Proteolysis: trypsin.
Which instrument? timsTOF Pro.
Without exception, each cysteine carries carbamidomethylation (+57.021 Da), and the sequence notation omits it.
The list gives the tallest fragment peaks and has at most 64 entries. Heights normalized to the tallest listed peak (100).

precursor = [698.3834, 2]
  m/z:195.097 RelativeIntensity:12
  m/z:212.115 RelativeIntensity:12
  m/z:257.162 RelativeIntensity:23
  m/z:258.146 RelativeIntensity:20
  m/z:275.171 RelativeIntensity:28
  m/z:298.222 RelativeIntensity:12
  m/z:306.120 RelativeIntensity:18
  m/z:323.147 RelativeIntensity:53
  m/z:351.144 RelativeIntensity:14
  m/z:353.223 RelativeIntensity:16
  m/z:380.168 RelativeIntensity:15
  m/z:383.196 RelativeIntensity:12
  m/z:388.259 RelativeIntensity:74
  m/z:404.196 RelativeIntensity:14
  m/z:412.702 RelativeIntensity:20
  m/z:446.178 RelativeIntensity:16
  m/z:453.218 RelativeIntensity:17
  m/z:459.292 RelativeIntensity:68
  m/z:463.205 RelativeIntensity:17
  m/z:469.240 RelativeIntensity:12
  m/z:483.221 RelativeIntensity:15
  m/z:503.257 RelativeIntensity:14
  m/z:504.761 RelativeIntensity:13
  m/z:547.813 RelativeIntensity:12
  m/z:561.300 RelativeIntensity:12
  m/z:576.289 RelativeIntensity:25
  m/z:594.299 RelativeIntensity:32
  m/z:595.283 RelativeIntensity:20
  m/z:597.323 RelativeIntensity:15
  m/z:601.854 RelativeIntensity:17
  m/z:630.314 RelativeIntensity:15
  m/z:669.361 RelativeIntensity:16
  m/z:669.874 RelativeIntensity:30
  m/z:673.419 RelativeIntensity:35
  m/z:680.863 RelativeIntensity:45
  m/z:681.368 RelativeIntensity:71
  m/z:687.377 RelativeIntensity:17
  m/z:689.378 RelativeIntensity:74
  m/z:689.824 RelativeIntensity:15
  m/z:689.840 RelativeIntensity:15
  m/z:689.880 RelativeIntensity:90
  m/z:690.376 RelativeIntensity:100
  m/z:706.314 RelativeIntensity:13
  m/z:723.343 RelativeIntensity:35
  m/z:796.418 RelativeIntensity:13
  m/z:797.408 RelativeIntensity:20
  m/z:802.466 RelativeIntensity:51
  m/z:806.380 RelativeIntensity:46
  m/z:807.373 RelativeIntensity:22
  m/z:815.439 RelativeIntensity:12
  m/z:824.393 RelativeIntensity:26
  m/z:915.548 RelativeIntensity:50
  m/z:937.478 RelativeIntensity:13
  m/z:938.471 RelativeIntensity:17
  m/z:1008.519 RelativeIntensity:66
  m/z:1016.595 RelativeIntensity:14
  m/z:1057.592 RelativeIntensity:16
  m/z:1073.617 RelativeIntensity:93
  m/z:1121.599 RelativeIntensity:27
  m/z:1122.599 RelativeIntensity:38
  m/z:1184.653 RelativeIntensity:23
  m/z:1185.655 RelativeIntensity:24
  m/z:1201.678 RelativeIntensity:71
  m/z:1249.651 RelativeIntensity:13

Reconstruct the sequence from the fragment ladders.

The precursor, m/z 698.3834 with charge state 2+, has neutral mass 1394.752 Da.

y-ion ladder, read starting at the C-terminus, from H2O plus a proton (19.018):
y2 275.171: +256.153 = a gap that could be K + Q
y3 388.259: +113.088 = L/I
y4 459.292: +71.033 = A
y6 673.419: +214.127 = a gap that could be L/I + T
y7 802.466: +129.047 = E
y8 915.548: +113.082 = L/I
y9 1016.595: +101.047 = T
y10 1073.617: +57.022 = G
y11 1201.678: +128.061 = Q
How far from the last y ion to MH+? 194.08 = a gap that could be G + H

b series, read from the N-terminus, beginning at a proton (1.007):
b(n) 323.147: +322.140 = residues left unassigned
b(n) 380.168: +57.021 = G
b(n) 594.299: +214.131 = a gap that could be L/I + T
b(n) 723.343: +129.044 = E
b(n) 824.393: +101.050 = T
b(n) 937.478: +113.085 = L/I
b(n) 1008.519: +71.041 = A
b(n) 1121.599: +113.080 = L/I
b(n) 1249.651: +128.052 = Q
How far from the last b ion to MH+ minus water? 128.10 = K

Partial sequence: [194.08 Da]QGTLETLALQK. Each L may be isoleucine.

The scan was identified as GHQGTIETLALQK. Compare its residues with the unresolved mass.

194.08: GH, 194.080 by calculation
Total: 1394.752 Da calculated, 1394.752 Da from the precursor.

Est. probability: 0.99
Fragment matches: 275.17 is y2; 388.26 is y3; 459.29 is y4; 673.42 is y6; 802.47 is y7; 915.55 is y8; 1016.60 is y9; 1073.62 is y10; 1201.68 is y11; 669.87 is y12++; 323.15 is b3; 380.17 is b4; 594.30 is b6; 723.34 is b7; 824.39 is b8; 412.70 is b8++; 937.48 is b9; 469.24 is b9++; 1008.52 is b10; 504.76 is b10++; 1121.60 is b11; 561.30 is b11++; 1249.65 is b12; 257.16 is y2-H2O; 258.15 is y2-NH3; 1184.65 is y11-NH3; 306.12 is b3-NH3; 463.21 is b5-H2O; 576.29 is b6-H2O; 706.31 is b7-NH3; 806.38 is b8-H2O; 807.37 is b8-NH3; 689.38 is p-H2O++; 689.88 is p-NH3++; 690.38 is p-NH3++ isotope; 1122.60 is b11 isotope; 1185.66 is y11-NH3 isotope